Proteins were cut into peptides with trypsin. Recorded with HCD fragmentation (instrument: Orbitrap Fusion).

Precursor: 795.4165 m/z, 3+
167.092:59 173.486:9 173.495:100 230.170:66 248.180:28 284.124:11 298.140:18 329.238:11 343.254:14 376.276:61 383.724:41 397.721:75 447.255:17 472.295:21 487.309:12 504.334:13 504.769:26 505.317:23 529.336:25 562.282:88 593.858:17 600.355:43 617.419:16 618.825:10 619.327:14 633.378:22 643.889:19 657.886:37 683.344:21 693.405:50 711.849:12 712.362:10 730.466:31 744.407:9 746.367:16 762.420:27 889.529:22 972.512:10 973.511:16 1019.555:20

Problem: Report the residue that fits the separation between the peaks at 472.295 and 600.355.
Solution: The peaks are 128.060 apart, matching glutamine (Q) with residue mass 128.059.

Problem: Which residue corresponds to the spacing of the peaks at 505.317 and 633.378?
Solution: Subtraction gives 128.061, which matches the residue mass of glutamine (Q) (128.059).

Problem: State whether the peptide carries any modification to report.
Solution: Yes, this peptide carries a TMT 6/10/11-plex tag on the N-terminus, carbamidomethylation on H4 and a TMT 6/10/11-plex tag on K16.

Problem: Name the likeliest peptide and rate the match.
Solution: {"[TMT6plex]-LEQH[Carbamidomethyl]VDDLEGSLEQEK[TMT6plex]": "90%"}

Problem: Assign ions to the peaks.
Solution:
230.170	cleaved tag
343.254	b1
376.276	y1
397.721	b4^2
447.255	b5^2
472.295	b2
487.309	y2-H2O
504.769	b6^2
505.317	y2
562.282	b7^2
600.355	b3
618.825	b8^2
619.327	b8^2+i
633.378	y3
683.344	b9^2
711.849	b10^2
744.407	y4-H2O
746.367	y11^2
762.420	y4
1019.555	y7

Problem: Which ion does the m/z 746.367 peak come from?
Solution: m/z 746.367, ion y11^2, the last 11 residues (DDLEGSLEQEK), charge 2+.

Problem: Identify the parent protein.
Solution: Myosin-7 (MYH7, P79293), residues 1027 to 1042; number of other genes with the same peptide: 15.